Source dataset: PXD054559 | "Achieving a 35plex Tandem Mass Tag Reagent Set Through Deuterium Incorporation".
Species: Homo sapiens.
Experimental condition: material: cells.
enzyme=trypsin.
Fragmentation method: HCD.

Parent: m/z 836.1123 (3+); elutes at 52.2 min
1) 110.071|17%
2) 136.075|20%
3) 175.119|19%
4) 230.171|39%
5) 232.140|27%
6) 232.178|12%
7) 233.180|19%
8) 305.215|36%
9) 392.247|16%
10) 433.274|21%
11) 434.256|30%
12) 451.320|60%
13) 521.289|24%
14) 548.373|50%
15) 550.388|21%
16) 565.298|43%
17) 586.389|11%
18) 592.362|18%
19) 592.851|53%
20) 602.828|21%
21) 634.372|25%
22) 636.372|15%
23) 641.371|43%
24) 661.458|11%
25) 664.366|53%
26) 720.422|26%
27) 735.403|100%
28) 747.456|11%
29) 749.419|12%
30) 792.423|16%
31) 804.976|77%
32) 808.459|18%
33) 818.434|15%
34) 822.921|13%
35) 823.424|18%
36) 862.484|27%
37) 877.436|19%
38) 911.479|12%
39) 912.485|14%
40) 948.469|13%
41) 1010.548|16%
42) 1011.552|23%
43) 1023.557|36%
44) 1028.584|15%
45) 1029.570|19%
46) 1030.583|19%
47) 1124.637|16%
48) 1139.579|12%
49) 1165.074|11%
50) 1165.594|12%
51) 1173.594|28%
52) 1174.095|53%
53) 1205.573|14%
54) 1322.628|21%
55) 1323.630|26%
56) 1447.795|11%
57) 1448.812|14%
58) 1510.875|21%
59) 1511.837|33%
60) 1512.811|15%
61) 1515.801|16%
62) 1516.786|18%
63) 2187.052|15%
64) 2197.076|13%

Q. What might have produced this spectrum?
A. (tmtpro)-SEILDESEDYRDTVVK(tmtpro) (confident)

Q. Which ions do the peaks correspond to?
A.
ion	m/z
y1	451.320
y2	550.388
y5++	433.274
y7++	592.851
y10	1515.801
y11++	822.921
b1	392.247
b2	521.289
b3	634.372
b4	747.456
b5	862.484
b9	1322.628
immonium Y	136.075
cleaved tag	305.215
y11++ M+1	823.424
b9 M+1	1323.630

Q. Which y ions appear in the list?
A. y1, y2, y5, y7, y10 and y11.

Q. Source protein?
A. Metal transporter CNNM3 (CNNM3, Q8NE01), residues 447 to 462.

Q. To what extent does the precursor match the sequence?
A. The calculated m/z equals 836.1105; accordingly, the error equals +2.2 ppm.